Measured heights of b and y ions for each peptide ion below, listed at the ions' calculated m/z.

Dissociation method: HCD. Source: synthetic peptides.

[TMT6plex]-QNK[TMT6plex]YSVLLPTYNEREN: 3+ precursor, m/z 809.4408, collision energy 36
133.0608   0.020 y1
358.2288   0.080 b1
415.2684   0.110 b3 2+
418.2045   0.070 y3
472.2717   0.030 b2
496.8001   0.160 b4 2+
511.7305   0.050 y8 2+
540.3161   0.610 b5 2+
547.2471   0.030 y4
589.8503   0.840 b6 2+
646.3923   1.000 b7 2+
661.2900   0.030 y5
702.9344   0.440 b8 2+
801.9846   0.050 b10 2+
824.3533   0.050 y6
829.5296   0.010 b3
925.4010   0.060 y7
992.5930   0.020 b4
1022.4537   0.410 y8
1035.0469   0.020 y15 2+
1079.6250   0.030 b5
1178.6934   0.020 b6
1248.6219   0.050 y10
1291.7775   0.030 b7
1347.6903   0.020 y11
1404.8615   0.010 b8
1434.7223   0.010 y12

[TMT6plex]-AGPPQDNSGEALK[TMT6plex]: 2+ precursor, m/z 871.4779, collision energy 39
301.2073   0.870 b1
358.2288   1.000 b2
376.2757   0.920 y1
455.2816   0.200 b3
489.3598   0.300 y2
560.3969   0.320 y3
644.3408   0.060 y10 2+
680.3929   0.100 b5
689.4395   0.060 y4
692.8671   0.230 y11 2+
721.3779   0.020 y12 2+
746.4610   0.150 y5
795.4199   0.330 b6
833.4930   0.130 y6
909.4628   0.070 b7
947.5359   0.240 y7
996.4948   0.040 b8
1053.5162   0.030 b9
1062.5629   0.100 y8
1182.5588   0.080 b10
1190.6215   0.030 y9
1253.5959   0.060 b11
1287.6742   0.100 y10
1366.6801   0.030 b12
1384.7269   0.050 y11
1441.7484   0.040 y12

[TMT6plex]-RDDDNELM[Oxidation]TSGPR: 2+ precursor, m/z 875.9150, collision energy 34
175.1190   0.080 y1
272.1717   0.050 y2
329.1932   0.110 y3
386.2713   0.300 b1
416.2252   0.180 y4
501.2982   0.300 b2
517.2729   0.060 y5
616.3252   0.640 b3
731.3522   1.000 b4
777.3923   0.080 y7
788.8592   0.080 b12 2+
845.3951   0.080 b5
974.4377   0.140 b6
1020.4778   0.320 y9
1135.5048   0.170 y10
1250.5317   0.060 y11
1365.5587   0.030 y12
1479.6583   0.020 b11

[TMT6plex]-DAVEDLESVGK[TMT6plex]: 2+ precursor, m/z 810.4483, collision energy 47
345.1971   1.000 b1
376.2757   0.130 y1
416.2343   0.610 b2
433.2972   0.240 y2
515.3027   0.230 b3
532.3656   0.060 y3
619.3976   0.070 y4
644.3453   0.120 b4
748.4402   0.020 y5
759.3722   0.430 b5
861.5243   0.020 y6
872.4563   0.050 b6
1001.4989   0.050 b7
1088.5309   0.010 b8

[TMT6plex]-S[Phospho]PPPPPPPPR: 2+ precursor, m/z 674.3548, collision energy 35
175.1190   0.110 y1
272.1717   0.020 y2
282.1686   0.010 y5 2+
369.2245   0.020 y3
379.2214   0.080 y7 2+
397.1686   0.890 b1
427.7478   0.060 y8 2+
466.2773   0.040 y4
476.2742   0.120 y9 2+
563.3300   0.070 y5
591.2741   0.020 b3
660.3828   0.080 y6
757.4355   0.280 y7
854.4883   0.250 y8
951.5411   1.000 y9

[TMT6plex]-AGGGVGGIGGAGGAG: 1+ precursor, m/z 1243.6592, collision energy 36
147.0764   0.020 y2
204.0979   0.010 y3
261.1194   0.040 y4
301.2073   0.440 b1
332.1565   0.020 y5
358.2288   0.250 b2
389.1779   0.020 y6
415.2502   0.270 b3
446.1994   0.060 y7
472.2717   0.880 b4
559.2834   0.020 y8
571.3401   0.470 b5
628.3616   0.450 b6
673.3264   0.020 y10
685.3831   1.000 b7
798.4671   0.270 b8
855.4886   0.210 b9
912.5101   0.250 b10
983.5472   0.110 b11
1040.5686   0.070 b12
1097.5901   0.080 b13
1168.6272   0.030 b14

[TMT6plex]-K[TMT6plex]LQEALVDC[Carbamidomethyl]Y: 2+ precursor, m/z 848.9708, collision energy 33
182.0812   0.020 y1
342.1118   0.210 y2
457.1388   0.050 y3
514.8289   0.900 b5 2+
556.2072   0.010 y4
571.3709   1.000 b6 2+
587.4281   0.090 b1
620.9051   0.370 b7 2+
678.4186   0.730 b8 2+
700.5121   0.040 b2
758.4339   0.080 b9 2+
828.5707   0.030 b3
957.6133   0.060 b4
1028.6505   0.100 b5
1141.7345   0.100 b6
1240.8030   0.050 b7
1355.8298   0.050 b8

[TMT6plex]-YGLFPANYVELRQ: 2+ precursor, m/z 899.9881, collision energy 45
147.0764   0.120 y1
303.1775   0.080 y2
393.2336   0.440 b1
416.2616   0.260 y3
450.2550   1.000 b2
563.3391   0.720 b3
644.3726   0.040 y5
710.4075   0.670 b4
807.4359   0.050 y6
878.4974   0.100 b6
921.4789   0.020 y7
992.5160   0.170 y8
1089.5687   0.050 y9
1155.6036   0.020 b8
1236.6372   0.020 y10

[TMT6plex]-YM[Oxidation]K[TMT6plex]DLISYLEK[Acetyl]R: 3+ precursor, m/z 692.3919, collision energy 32
175.1190   0.340 y1
345.2245   1.000 y2
393.2336   0.110 b1
449.2671   0.060 b3 2+
506.7805   0.670 b4 2+
563.3226   0.240 b5 2+
587.3511   0.120 y4
619.8646   0.270 b6 2+
663.3806   0.190 b7 2+
744.9123   0.190 b8 2+
750.4145   0.150 y5
768.4534   0.110 y10 2+
801.4543   0.170 b9 2+
837.4465   0.370 y6
841.9711   0.030 y11 2+
865.9756   0.320 b10 2+
950.5306   0.190 y7
951.0284   0.120 b11 2+
1063.6146   0.390 y8
1178.6416   0.050 y9

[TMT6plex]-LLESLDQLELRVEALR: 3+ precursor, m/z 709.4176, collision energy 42
175.1190   1.000 y1
288.2030   0.070 y2
343.2543   0.610 b1
359.2401   0.380 y3
372.2298   0.020 y6 2+
428.7718   0.270 y7 2+
456.3383   0.350 b2
488.2827   0.160 y4
493.2931   0.030 y8 2+
549.8351   0.030 y9 2+
585.3809   0.610 b3
587.3511   0.310 y5
613.8644   0.390 y10 2+
671.3779   0.030 y11 2+
672.4130   0.600 b4
727.9199   0.020 y12 2+
770.4508   0.030 b11 2+
771.4359   0.070 y13 2+
785.4970   0.140 b5
819.9850   0.010 b12 2+
835.9572   0.030 y14 2+
856.5363   0.030 y7
884.5063   0.090 b13 2+
892.4993   0.040 y15 2+
900.5240   0.500 b6
920.0249   0.010 b14 2+
976.5669   0.020 b15 2+
985.5789   0.140 y8
1028.5825   0.160 b7
1098.6630   0.010 y9
1141.6666   0.040 b8
1226.7216   0.030 y10
1270.7092   0.030 b9
1341.7485   0.020 y11
1768.0054   0.030 b13

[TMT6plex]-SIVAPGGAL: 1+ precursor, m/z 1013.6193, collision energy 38
132.1019   0.010 y1
317.2022   0.640 b1
414.2347   0.140 y5
430.2863   1.000 b2
485.2718   0.030 y6
529.3547   0.950 b3
600.3918   0.370 b4
754.4661   0.020 b6
811.4875   0.020 b7

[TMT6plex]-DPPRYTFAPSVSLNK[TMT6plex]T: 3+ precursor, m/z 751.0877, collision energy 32
345.1971   1.000 b1
348.2055   0.040 b4 2+
442.2499   0.010 b2
477.3234   0.060 y2
480.2610   0.010 b6 2+
537.8215   0.070 y8 2+
553.7952   0.040 b7 2+
573.3400   0.020 y9 2+
589.3138   0.130 b8 2+
591.3663   0.130 y3
637.8402   0.030 b9 2+
681.3562   0.080 b10 2+
704.4504   0.080 y4
730.8904   0.080 b11 2+
774.4064   0.100 b12 2+
791.4824   0.190 y5
830.9484   0.030 b13 2+
856.9803   0.020 y13 2+
887.9699   0.030 b14 2+
890.5508   0.030 y6
905.5067   0.010 y14 2+
954.0330   0.770 y15 2+
977.5829   0.040 y7
1074.6356   0.120 y8
1145.6727   0.020 y9
1177.6204   0.020 b8
1292.7412   0.010 y10

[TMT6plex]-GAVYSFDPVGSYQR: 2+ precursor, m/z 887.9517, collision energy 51
175.1190   0.380 y1
287.1917   0.720 b1
303.1775   0.070 y2
358.2288   1.000 b2
457.2972   0.530 b3
466.2408   0.040 y3
553.2729   0.020 y4
610.2944   0.040 y5
620.3605   0.200 b4
707.3926   0.110 b5
709.3628   0.010 y6
806.4155   0.170 y7
854.4610   0.010 b6
969.4879   0.080 b7

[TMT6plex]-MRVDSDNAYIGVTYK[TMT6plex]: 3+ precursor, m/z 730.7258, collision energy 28
320.6970   0.010 y3 2+
366.2072   0.040 b4 2+
376.2757   0.050 y1
467.2367   0.060 b6 2+
524.2582   0.030 b7 2+
539.3391   0.070 y2
559.7767   0.090 b8 2+
640.3867   0.120 y3
641.3084   0.190 b9 2+
697.8504   0.120 b10 2+
726.3611   0.130 b11 2+
731.4072   1.000 b4
739.4551   0.030 y4
775.8954   0.050 b12 2+
796.4766   0.150 y5
826.4192   0.020 b13 2+
909.5607   0.040 y6
1118.5461   0.010 b8
1281.6095   0.020 b9